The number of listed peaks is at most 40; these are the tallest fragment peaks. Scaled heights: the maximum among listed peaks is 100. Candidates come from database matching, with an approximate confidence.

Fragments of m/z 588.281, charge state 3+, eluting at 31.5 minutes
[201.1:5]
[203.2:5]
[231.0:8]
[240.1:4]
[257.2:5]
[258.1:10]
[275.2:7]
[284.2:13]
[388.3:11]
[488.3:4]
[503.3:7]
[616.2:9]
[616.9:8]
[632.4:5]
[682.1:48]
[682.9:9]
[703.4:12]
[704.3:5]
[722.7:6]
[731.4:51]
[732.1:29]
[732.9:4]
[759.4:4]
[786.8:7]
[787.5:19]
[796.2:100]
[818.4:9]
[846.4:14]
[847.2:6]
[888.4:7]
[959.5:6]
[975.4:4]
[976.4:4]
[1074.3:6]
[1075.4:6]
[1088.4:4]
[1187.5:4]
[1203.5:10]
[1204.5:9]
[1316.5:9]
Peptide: ATEVMRQEDAEDLQK (99%)
Share of listed intensity explained: 64%
Residues the ladder does not order: R6-E8, Q14-K15
Marked peaks: b4++ 201.1, y2-H2O+ 257.2, y2-NH3+ 258.1, y2+ 275.2, b3-H2O+ 284.2, y3+ 388.3, y4+ 503.3, y10++ 616.2, y5+ 632.4, y11++ 682.1, y6+ 703.4, y6+ 13C 704.3, y12++ 731.4, y13-H2O++ 786.8, y13++ 796.2, y7+ 818.4, y14++ 846.4

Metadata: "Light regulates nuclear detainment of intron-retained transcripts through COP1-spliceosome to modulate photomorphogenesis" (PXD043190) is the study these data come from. This one is from Arabidopsis thaliana. Sample conditions: genotype: DCS5 overexpression (YFP tag); treatment: immunoprecipitation bait DCS5 (YFP tag). Protein cleavage by trypsin. Acquired on Orbitrap Fusion with HCD. The fragment scans are low resolution (about ±0.5 m/z).